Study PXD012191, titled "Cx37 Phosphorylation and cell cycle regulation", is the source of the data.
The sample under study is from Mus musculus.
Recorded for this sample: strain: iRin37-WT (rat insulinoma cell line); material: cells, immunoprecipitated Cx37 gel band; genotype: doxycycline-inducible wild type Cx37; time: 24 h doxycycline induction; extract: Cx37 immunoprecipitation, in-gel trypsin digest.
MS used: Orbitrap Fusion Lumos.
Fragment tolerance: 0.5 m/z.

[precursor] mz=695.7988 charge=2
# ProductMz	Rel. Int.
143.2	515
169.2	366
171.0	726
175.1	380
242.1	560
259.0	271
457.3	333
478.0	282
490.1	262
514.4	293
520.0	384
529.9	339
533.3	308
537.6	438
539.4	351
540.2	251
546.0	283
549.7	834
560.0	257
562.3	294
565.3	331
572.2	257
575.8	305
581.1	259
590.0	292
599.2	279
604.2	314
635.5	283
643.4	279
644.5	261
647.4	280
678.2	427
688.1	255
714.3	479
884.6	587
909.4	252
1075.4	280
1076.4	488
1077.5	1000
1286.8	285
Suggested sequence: EM(ox)DDGLAEGGPQR (very high)
Explained intensity: 21% | Cleavages seen: 6 of 12 | Protein match: Protein lin-37 homolog (Lin37, Q9D8N6) | Residues: 79-91 | Taxon: Mus musculus | Residues the ladder does not order: E1-D4, G5-L6, G10-Q12
Ion assignments:
175.1 y1
259.0 b2-18
457.3 y4
490.1 b4-17
514.4 y5
546.0 b5-18
643.4 y6
714.3 y7
884.6 y9